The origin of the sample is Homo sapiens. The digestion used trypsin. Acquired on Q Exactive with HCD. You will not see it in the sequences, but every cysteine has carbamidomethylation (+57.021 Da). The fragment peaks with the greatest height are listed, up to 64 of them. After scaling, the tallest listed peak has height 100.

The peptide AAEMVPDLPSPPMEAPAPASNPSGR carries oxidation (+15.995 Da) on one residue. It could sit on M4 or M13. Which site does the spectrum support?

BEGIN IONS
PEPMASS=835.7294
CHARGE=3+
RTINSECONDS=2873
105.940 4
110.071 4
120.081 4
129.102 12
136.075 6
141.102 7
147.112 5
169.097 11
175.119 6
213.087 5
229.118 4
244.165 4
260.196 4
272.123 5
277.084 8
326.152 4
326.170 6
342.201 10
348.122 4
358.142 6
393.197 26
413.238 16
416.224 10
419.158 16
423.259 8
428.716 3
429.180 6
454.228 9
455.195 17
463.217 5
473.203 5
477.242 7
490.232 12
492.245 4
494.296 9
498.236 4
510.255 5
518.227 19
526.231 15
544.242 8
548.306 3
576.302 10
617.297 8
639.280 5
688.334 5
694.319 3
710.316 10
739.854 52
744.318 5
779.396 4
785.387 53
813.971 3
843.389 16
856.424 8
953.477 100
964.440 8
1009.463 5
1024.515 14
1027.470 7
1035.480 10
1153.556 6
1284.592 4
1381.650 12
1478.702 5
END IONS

The modification must be on M4, not on M13, to fit b5 at 518.227, y15++ at 739.854 and b8 at 843.389. Modification site M4, peptide AAEM[Oxidation]VPDLPSPPMEAPAPASNPSGR.

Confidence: 99%
Fragment assignments: internal AP-CO (141.102), internal AP (169.097), y1 (175.119), internal PD (213.087), internal DL (229.118), b3 (272.123), internal EM[Oxidation] (277.084), internal PPM (326.152), internal PDL (326.170), internal AEM[Oxidation] (348.122), internal PME (358.142), y8++ (393.197), y4 (416.224), b4 (419.158), y9++ (428.716), internal PMEA (429.180), b5-CH4SO (454.228), internal PPME (455.195), internal EM[Oxidation]VP (473.203), y10++ (477.242), a5 (490.232), internal PDLPS (510.255), b5 (518.227), internal PPMEA (526.231), y6 (617.297), internal PSPPME (639.280), y7 (688.334), y15++ (739.854), b8-CH4SO (779.396), y8 (785.387), b8 (843.389), y9 (856.424), y10 (953.477), b10-H2O (1009.463), y11 (1024.515), b10 (1027.470), y12 (1153.556), y13 (1284.592), y14 (1381.650), y15 (1478.702)